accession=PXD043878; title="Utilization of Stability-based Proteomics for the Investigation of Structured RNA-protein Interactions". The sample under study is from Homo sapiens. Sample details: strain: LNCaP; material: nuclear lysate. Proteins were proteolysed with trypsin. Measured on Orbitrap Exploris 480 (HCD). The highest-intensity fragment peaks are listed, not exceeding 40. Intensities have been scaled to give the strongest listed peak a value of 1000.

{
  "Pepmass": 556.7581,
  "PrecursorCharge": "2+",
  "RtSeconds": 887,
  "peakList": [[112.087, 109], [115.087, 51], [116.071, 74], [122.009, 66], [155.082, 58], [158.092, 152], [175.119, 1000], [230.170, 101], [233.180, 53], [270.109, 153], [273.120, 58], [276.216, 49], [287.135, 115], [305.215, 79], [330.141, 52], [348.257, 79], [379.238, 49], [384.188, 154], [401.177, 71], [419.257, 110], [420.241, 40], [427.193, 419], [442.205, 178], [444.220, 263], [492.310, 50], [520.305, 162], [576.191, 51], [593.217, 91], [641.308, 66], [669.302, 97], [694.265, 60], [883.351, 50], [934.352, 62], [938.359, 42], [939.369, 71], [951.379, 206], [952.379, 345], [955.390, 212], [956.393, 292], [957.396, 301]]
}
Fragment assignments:
* 175.119 = y1 +R
* 444.220 = y4 +PGD
* 593.217 = y5 +C(mmts)
* 694.265 = y6 +T
* 419.257 = b1 +(tmtpro)-N
* 520.305 = b2 +T
* 669.302 = b3 +C(mmts)
* 158.092 = y1-NH3
* 273.120 = y2-NH3
* 330.141 = y3-NH3
* 427.193 = y4-NH3
* 576.191 = y5-NH3
* 492.310 = a2
* 641.308 = a3
* 155.082 = internal PG
* 270.109 = internal PGD
* 112.087 = imm R-NH3
* 305.215 = intact tag
First choice: (tmtpro)-NTC(mmts)PGDR
Posterior probability: 0.95
PTMs: a TMTpro tag on the N-terminus and methylthio (MMTS) blocking on C3 | Error: -5.3 ppm | Bond coverage: 4 of 6